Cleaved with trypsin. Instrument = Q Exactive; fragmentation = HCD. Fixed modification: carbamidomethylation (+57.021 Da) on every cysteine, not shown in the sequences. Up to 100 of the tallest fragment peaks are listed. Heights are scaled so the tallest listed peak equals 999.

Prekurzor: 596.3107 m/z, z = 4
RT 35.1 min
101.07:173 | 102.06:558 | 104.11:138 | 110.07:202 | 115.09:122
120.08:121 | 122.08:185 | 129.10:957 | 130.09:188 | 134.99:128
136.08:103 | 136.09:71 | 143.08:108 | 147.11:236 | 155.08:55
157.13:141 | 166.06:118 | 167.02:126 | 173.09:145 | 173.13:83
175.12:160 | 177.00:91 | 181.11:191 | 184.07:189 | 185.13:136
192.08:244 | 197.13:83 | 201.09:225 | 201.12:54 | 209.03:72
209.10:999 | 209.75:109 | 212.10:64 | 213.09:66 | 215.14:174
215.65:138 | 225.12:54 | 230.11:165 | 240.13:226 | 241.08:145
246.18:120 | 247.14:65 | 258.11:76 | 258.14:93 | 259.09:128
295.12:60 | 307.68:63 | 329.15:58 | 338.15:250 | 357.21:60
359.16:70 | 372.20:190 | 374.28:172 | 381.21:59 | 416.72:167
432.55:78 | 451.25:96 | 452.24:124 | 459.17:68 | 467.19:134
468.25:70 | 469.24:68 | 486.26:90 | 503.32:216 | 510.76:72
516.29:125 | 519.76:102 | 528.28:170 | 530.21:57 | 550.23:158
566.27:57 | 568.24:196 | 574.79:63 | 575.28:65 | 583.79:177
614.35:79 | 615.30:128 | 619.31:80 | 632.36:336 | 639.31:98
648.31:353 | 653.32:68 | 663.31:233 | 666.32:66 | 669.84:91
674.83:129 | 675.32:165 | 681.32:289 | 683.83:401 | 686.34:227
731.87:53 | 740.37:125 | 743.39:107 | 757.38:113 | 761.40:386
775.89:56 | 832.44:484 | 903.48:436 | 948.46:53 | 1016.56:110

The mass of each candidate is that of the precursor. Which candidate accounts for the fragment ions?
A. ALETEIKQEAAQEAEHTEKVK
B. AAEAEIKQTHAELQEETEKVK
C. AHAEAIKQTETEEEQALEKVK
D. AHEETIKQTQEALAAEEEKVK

Which one? D, AHEETIKQTQEALAAEEEKVK. Matched b and y ions by option: 5 for A, 5 for B, 5 for C and 25 for D.

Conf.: confident
Fragment matches:
147.11 y1 +K
246.18 y2 +V
374.28 y3 +K
503.32 y4 +E
632.36 y5 +E
761.40 y6 +E
381.21 y6^2
832.44 y7 +A
416.72 y7^2
903.48 y8 +A
452.24 y8^2
1016.56 y9 +L
209.10 b2 +AH
338.15 b3 +E
467.19 b4 +E
568.24 b5 +T
681.32 b6 +I
469.24 b8^2 +KQ
519.76 b9^2 +T
583.79 b10^2 +Q
648.31 b11^2 +E
432.55 b11^3
683.83 b12^2 +A
740.37 b13^2 +L
775.89 b14^2 +A
129.10 y1-18
130.09 y1-17
614.35 y5-18
307.68 y5-18^2
743.39 y6-18
372.20 y6-18^2
550.23 b5-18
663.31 b6-18
510.76 b9-18^2
574.79 b10-18^2
575.28 b10-17^2
639.31 b11-18^2
674.83 b12-18^2
675.32 b12-17^2
731.87 b13-17^2
181.11 a2
653.32 a6
115.09 int AA-28
143.08 int AA
157.13 int AL-28
173.09 int EA-28
185.13 int AL
197.13 int TI-18
201.09 int EA
212.10 int QT-18
215.14 int TI
230.11 int QT
240.13 int EK-18
241.08 int EE-18
258.11 int QE
258.14 int EK
259.09 int EE
329.15 int QEA
357.21 int EKV
359.16 int TQE
459.17 int AEEE
486.26 int EEKV
101.07 immonium Q
102.06 immonium E
110.07 immonium H